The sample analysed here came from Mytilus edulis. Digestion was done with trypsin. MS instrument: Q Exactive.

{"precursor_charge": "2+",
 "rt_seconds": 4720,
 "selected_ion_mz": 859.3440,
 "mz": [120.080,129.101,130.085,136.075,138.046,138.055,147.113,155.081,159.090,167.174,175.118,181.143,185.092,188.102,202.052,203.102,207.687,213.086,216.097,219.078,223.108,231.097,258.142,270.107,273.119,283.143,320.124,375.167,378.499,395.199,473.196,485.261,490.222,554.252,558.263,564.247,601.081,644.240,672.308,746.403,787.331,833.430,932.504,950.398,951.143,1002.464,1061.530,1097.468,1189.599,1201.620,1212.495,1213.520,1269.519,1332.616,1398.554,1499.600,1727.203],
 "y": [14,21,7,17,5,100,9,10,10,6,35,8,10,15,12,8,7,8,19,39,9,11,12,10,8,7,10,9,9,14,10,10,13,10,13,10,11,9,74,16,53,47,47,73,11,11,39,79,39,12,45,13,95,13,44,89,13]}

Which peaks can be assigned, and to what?
120.080: F immonium; 136.075: Y immonium; 155.081: b2-CH4SO; 175.118: y1; 203.102: internal TE-CO; 213.086: internal TE-H2O; 219.078: b2; 231.097: internal TE; 320.124: b3; 395.199: y3; 558.263: y4; 672.308: y5; 787.331: y6; 950.398: y7; 1097.468: y8; 1212.495: y9; 1269.519: y10; 1398.554: y11; 1499.600: y12

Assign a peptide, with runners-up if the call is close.
AM[+15.9949]TEGDFYDNYGYR
Reliability: firm

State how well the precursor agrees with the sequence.
From the calculated m/z, 859.3436, an error of +0.5 ppm follows.